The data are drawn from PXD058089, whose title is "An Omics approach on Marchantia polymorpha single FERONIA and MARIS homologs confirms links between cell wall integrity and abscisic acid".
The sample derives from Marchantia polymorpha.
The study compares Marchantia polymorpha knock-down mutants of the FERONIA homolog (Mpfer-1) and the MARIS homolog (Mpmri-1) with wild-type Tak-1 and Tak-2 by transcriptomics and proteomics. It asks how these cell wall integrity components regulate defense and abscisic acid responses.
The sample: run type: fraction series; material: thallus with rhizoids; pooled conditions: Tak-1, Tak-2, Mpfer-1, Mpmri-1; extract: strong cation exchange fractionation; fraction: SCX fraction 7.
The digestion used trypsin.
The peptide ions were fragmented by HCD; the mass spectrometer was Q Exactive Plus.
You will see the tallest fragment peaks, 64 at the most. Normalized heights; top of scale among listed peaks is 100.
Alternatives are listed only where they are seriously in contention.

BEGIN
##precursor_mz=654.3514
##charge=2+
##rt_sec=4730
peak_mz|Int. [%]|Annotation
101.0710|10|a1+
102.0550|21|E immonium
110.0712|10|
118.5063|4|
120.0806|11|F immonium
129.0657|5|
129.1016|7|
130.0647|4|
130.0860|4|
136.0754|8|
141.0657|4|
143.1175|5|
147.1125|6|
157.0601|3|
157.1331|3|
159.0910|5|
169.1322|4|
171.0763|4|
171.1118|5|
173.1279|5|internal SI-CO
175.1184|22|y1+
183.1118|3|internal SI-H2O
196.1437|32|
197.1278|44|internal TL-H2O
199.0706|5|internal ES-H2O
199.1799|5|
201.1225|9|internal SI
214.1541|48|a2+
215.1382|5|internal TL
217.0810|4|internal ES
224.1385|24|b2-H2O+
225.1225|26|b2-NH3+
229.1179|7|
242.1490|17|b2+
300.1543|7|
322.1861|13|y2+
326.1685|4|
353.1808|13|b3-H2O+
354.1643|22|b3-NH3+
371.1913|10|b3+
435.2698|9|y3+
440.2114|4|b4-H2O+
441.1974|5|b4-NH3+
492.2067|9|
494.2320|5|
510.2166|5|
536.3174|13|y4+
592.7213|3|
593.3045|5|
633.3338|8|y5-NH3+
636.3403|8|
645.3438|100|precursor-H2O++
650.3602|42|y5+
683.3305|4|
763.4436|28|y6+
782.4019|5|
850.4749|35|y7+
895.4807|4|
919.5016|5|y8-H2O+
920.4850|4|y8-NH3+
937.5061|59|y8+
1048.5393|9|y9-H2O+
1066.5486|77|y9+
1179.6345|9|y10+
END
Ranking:
1. QLESSINTLFR [0.99]
Formula: C57H94N16O19
Intensity explained: 80%
Bond coverage: 10 of 10
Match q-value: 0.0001
Protein: Glycosyltransferase (AXG93_2145s1990, A0A176VYL1)
Location: 439-449
Order taken from the database: none